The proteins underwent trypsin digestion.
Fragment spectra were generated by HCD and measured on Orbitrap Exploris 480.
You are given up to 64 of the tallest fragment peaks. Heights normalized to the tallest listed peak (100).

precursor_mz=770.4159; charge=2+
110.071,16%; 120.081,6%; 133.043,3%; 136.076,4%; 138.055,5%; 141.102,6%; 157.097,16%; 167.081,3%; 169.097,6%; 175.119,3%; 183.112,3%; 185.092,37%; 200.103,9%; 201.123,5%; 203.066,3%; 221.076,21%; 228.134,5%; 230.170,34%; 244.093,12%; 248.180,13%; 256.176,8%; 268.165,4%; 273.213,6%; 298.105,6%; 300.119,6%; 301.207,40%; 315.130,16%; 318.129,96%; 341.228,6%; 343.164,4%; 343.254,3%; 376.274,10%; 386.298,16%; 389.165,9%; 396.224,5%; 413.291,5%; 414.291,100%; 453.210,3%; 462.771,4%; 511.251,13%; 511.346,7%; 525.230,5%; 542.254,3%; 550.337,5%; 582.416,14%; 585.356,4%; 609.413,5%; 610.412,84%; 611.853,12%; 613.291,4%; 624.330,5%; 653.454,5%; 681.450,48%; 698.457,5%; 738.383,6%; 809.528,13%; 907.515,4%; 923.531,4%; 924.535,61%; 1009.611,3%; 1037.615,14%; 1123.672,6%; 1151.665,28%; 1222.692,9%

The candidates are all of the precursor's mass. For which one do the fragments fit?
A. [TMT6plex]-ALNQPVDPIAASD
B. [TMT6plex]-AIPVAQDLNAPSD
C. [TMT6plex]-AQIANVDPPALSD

Option B.

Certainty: 0.99
Ion assignments: 141.102 internal AP-CO; 157.097 internal PS-CO; 167.081 internal PS-H2O; 169.097 internal AP; 185.092 internal PS; 200.103 internal AQ; 203.066 y2-H2O+; 221.076 y2+; 228.134 internal LN; 230.170 tag ion; 244.093 internal QD; 268.165 internal PVA; 273.213 a1+; 300.119 y3-H2O+; 301.207 b1+; 315.130 internal AQD; 318.129 y3+; 343.164 internal DLN; 386.298 a2+; 389.165 y4+; 396.224 internal PVAQ; 414.291 b2+; 511.251 internal PVAQD; 511.346 b3+; 582.416 a4+; 610.412 b4+; 653.454 a5+; 681.450 b5+; 907.515 b7-NH3+; 924.535 b7+; 1037.615 b8+; 1123.672 a9+; 1151.665 b9+; 1222.692 b10+